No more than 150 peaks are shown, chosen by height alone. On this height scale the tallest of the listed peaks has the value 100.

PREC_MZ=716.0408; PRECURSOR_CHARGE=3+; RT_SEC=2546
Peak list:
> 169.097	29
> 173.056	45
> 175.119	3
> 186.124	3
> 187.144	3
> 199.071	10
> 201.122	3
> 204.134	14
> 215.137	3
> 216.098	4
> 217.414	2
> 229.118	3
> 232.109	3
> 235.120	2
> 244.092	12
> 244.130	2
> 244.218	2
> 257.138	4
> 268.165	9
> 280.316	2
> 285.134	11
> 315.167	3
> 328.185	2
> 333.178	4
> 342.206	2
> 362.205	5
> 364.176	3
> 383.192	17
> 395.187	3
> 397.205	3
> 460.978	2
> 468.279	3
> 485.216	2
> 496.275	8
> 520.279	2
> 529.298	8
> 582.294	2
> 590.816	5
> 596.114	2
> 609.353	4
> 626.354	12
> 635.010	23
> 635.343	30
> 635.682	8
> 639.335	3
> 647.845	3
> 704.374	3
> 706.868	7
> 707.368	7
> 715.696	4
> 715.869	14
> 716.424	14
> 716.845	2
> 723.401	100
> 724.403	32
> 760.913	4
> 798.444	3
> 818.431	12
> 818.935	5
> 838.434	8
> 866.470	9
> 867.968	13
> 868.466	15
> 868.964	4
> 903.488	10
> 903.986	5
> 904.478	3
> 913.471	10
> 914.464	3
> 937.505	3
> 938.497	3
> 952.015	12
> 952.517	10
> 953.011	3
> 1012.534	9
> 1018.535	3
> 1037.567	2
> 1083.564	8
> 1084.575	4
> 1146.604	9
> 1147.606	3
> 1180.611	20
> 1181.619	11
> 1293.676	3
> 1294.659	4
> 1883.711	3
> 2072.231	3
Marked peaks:
ion	m/z
y2	204.134
y3	333.178
y5	529.298
y6	626.354
y7	723.401
y7^2	362.205
y8	838.434
y10	1037.567
y12	1294.659
y12^2	647.845
y13^2	704.374
y14^2	760.913
y15^2	818.431
y16^2	867.968
y17^2	903.488
y18^2	952.015
y18^3	635.010
b2	173.056
b3	244.092
y2-H2O	186.124
y3-H2O	315.167
a3	216.098
int. AP	169.097
int. DL-CO	201.122
int. DL	229.118
int. KD	244.130
int. PAV	268.165
int. VDL	328.185
int. PAVD	383.192
int. PAVDL	496.275
int. PPPVE	520.279
y18^3 13C	635.343
y18^3 13C2	635.682
y7 13C	724.403
y15^2 13C	818.935
y16^2 13C	868.466
y16^2 13C2	868.964
y17^2 13C	903.986
y18^2 13C	952.517
y18^2 13C2	953.011
Top hit: DGAPAVDLLQEAKDPPPVEGK (prob. 99%)
PTMs: none; Formula: C94H152N24O33; Mass error: +2.4 ppm; Intensity explained: 67%; Bond coverage: 15 of 20; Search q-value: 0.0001; Taxon: Toxoplasma gondii; Observed mass: 2145.101 Da; Order not shown by the fragments: D1-G2, Q10-E11, A12-K13, P17-V18, G20-K21

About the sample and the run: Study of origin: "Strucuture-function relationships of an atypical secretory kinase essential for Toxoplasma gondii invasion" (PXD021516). Species: Toxoplasma gondii GT1. Digested with trypsin. The spectra were recorded on Q Exactive Plus.